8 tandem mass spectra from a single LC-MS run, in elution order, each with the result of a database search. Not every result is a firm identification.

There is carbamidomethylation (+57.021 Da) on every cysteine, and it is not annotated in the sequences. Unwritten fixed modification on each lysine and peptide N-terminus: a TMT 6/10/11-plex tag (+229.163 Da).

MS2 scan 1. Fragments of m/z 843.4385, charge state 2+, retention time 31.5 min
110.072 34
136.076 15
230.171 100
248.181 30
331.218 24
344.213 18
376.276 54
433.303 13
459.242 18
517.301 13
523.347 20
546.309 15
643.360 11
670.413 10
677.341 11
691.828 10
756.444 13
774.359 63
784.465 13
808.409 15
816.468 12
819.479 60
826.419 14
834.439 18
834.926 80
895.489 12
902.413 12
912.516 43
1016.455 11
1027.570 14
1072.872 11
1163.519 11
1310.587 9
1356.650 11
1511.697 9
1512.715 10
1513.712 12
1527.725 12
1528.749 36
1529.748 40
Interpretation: NN[+0.9840]NSNQNFFK
P(correct): 55%
Other candidates: NNNSN[+0.9840]QNFFK, 40%
The peaks do not settle the modification site.
Protein's organism: Rattus norvegicus; Precursor neutral mass: 1684.862 Da
Marked peaks (first sequence):
110.072 34 ?
136.076 15 ?
230.171 100 whole tag
248.181 30 ?
331.218 24 ?
344.213 18 b1
376.276 54 y1
433.303 13 ?
459.242 18 b2
517.301 13 ?
523.347 20 y2
546.309 15 ?
643.360 11 ?
670.413 10 y3
677.341 11 ?
691.828 10 ?
756.444 13 ?
774.359 63 b5
784.465 13 y4
808.409 15 ?
816.468 12 ?
819.479 60 ?
826.419 14 ?
834.439 18 prec-H2O++
834.926 80 prec-NH3++
895.489 12 y5-NH3
902.413 12 b6
912.516 43 y5
1016.455 11 b7
1027.570 14 ?
1072.872 11 ?
1163.519 11 b8
1310.587 9 b9
1356.650 11 ?
1511.697 9 ?
1512.715 10 ?
1513.712 12 ?
1527.725 12 ?
1528.749 36 ?
1529.748 40 ?

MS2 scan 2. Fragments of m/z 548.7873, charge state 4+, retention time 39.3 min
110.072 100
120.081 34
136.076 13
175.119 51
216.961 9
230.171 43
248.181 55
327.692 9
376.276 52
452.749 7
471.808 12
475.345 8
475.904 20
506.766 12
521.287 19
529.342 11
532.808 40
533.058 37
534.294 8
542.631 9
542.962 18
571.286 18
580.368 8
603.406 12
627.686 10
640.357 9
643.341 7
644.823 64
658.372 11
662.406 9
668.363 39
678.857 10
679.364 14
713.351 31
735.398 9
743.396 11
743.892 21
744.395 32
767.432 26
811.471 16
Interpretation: GYAFVHFETQEAANK + a sodium ion in place of a proton (+21.982 Da) (site open)
P(correct): 90%
Precursor neutral mass: 2191.120 Da
Marked peaks:
110.072 100 immonium H
120.081 34 immonium F
136.076 13 immonium Y
175.119 51 ?
216.961 9 ?
230.171 43 whole tag
248.181 55 ?
327.692 9 ?
376.276 52 y1
452.749 7 b6++
471.808 12 ?
475.345 8 ?
475.904 20 y10+++
506.766 12 y7++
521.287 19 b3
529.342 11 ?
532.808 40 ?
533.058 37 ?
534.294 8 ?
542.631 9 ?
542.962 18 ?
571.286 18 y8++
580.368 8 ?
603.406 12 ?
627.686 10 ?
640.357 9 ?
643.341 7 ?
644.823 64 y9++
658.372 11 ?
662.406 9 ?
668.363 39 b4
678.857 10 ?
679.364 14 ?
713.351 31 y10++
735.398 9 ?
743.396 11 ?
743.892 21 ?
744.395 32 ?
767.432 26 b5
811.471 16 ?

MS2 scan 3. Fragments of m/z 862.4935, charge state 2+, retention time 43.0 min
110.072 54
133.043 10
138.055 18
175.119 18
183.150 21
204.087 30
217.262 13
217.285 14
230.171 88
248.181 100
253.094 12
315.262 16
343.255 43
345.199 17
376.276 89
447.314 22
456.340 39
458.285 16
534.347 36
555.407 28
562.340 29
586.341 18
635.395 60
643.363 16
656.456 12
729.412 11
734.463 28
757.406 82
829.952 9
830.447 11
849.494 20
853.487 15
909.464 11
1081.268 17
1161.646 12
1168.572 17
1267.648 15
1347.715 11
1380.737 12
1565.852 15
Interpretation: LIVTSATMDADK via the M+1 peak
P(correct): 99%
Protein's organism: Rattus norvegicus; Precursor neutral mass: 1722.972 Da (M+1 peak)
Marked peaks:
110.072 54 ?
133.043 10 ?
138.055 18 ?
175.119 18 ?
183.150 21 ?
204.087 30 ?
217.262 13 ?
217.285 14 ?
230.171 88 whole tag
248.181 100 ?
253.094 12 ?
315.262 16 a1
343.255 43 b1
345.199 17 ?
376.276 89 y1
447.314 22 ?
456.340 39 b2
458.285 16 ?
534.347 36 ?
555.407 28 b3
562.340 29 y3
586.341 18 ?
635.395 60 ?
643.363 16 ?
656.456 12 b4
729.412 11 ?
734.463 28 ?
757.406 82 ?
829.952 9 ?
830.447 11 ?
849.494 20 ?
853.487 15 prec-NH3++
909.464 11 y6
1081.268 17 ?
1161.646 12 b9
1168.572 17 y9
1267.648 15 y10
1347.715 11 b11
1380.737 12 y11
1565.852 15 ?

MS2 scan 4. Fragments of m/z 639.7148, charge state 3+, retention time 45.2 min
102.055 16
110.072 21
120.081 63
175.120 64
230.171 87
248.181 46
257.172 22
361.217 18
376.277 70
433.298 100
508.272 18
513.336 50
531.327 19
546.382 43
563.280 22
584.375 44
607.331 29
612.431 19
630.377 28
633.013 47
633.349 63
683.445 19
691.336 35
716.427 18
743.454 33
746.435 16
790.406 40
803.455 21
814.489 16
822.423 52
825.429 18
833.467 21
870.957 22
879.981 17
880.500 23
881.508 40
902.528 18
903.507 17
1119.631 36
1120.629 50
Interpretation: MLLESVTTQVAHK via the M+2 peak
P(correct): 99%
Precursor neutral mass: 1916.123 Da (M+2 peak)
Marked peaks:
102.055 16 immonium E
110.072 21 immonium H
120.081 63 ?
175.120 64 ?
230.171 87 whole tag
248.181 46 ?
257.172 22 y2++
361.217 18 b1
376.277 70 y1
433.298 100 ?
508.272 18 ?
513.336 50 y2
531.327 19 ?
546.382 43 ?
563.280 22 ?
584.375 44 y3
607.331 29 ?
612.431 19 ?
630.377 28 ?
633.013 47 ?
633.349 63 ?
683.445 19 y4
691.336 35 ?
716.427 18 b4
743.454 33 ?
746.435 16 ?
790.406 40 ?
803.455 21 b5
814.489 16 ?
822.423 52 ?
825.429 18 ?
833.467 21 ?
870.957 22 ?
879.981 17 ?
880.500 23 ?
881.508 40 ?
902.528 18 b6
903.507 17 ?
1119.631 36 ?
1120.629 50 ?

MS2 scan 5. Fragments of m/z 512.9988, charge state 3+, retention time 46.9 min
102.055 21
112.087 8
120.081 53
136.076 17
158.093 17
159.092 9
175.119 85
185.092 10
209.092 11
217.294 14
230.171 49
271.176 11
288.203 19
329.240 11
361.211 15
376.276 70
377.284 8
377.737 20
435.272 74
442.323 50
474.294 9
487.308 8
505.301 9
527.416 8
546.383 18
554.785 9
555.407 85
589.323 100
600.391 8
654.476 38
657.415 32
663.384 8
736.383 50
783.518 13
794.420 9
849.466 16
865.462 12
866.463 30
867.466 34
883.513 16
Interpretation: VLIVEPE[-18.0106]GIK
P(correct): 90%
Precursor neutral mass: 1535.975 Da
Marked peaks:
102.055 21 immonium E
112.087 8 ?
120.081 53 ?
136.076 17 ?
158.093 17 ?
159.092 9 ?
175.119 85 ?
185.092 10 ?
209.092 11 ?
217.294 14 ?
230.171 49 whole tag
271.176 11 ?
288.203 19 ?
329.240 11 b1
361.211 15 ?
376.276 70 y1
377.284 8 ?
377.737 20 y5++
435.272 74 ?
442.323 50 b2
474.294 9 ?
487.308 8 ?
505.301 9 ?
527.416 8 a3
546.383 18 y3
554.785 9 ?
555.407 85 b3
589.323 100 ?
600.391 8 ?
654.476 38 b4
657.415 32 y4
663.384 8 ?
736.383 50 ?
783.518 13 b5
794.420 9 ?
849.466 16 ?
865.462 12 ?
866.463 30 ?
867.466 34 ?
883.513 16 y6

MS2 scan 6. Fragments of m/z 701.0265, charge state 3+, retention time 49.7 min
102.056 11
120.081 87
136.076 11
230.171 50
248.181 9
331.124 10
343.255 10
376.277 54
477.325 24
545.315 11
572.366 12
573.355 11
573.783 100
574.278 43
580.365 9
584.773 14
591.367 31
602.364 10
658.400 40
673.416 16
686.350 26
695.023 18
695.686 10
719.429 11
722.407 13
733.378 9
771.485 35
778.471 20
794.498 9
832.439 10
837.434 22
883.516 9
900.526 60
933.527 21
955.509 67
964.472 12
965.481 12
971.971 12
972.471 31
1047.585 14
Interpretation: unidentified
Precursor neutral mass: 2100.058 Da

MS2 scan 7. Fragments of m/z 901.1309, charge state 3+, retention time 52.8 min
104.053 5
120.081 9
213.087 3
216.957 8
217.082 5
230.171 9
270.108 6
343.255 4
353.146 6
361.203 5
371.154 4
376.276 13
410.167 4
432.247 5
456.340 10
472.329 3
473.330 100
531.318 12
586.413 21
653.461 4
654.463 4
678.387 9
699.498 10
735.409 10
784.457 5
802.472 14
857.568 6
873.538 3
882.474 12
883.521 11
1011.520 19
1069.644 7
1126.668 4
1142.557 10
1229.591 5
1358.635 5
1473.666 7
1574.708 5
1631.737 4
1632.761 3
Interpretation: MAVFGFEMSEDTGPDGTLLPK via the M+1 peak
P(correct): 99%
Protein's organism: Rattus norvegicus; Precursor neutral mass: 2700.371 Da (M+1 peak)
Marked peaks:
104.053 5 immonium M
120.081 9 immonium F
213.087 3 int PD
216.957 8 ?
217.082 5 int SE
230.171 9 whole tag
270.108 6 int GPD
343.255 4 ?
353.146 6 ?
361.203 5 ?
371.154 4 int DTGP
376.276 13 y1
410.167 4 ?
432.247 5 b2
456.340 10 ?
472.329 3 ?
473.330 100 y2
531.318 12 b3
586.413 21 y3
653.461 4 ?
654.463 4 ?
678.387 9 b4
699.498 10 y4
735.409 10 b5
784.457 5 ?
802.472 14 ?
857.568 6 y6
873.538 3 ?
882.474 12 b6
883.521 11 ?
1011.520 19 b7
1069.644 7 y8
1126.668 4 y9
1142.557 10 b8
1229.591 5 b9
1358.635 5 b10
1473.666 7 b11
1574.708 5 b12
1631.737 4 b13
1632.761 3 ?

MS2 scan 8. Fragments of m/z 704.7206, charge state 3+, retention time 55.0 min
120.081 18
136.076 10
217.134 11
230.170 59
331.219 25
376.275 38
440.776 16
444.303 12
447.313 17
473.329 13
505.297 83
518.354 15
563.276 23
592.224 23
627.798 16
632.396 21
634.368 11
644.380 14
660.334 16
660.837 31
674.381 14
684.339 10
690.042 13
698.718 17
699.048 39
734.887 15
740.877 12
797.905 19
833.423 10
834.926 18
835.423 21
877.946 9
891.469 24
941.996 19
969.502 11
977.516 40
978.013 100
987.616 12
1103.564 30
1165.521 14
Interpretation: unassigned
Precursor neutral mass: 2111.140 Da

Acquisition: This one is from Rattus norvegicus. Sample conditions: material: adenohypophysis; multiplexed conditions: negative control and GnRH (gonadorelin) treated. The proteins underwent trypsin digestion. How were the spectra acquired? On Q Exactive HF, using HCD.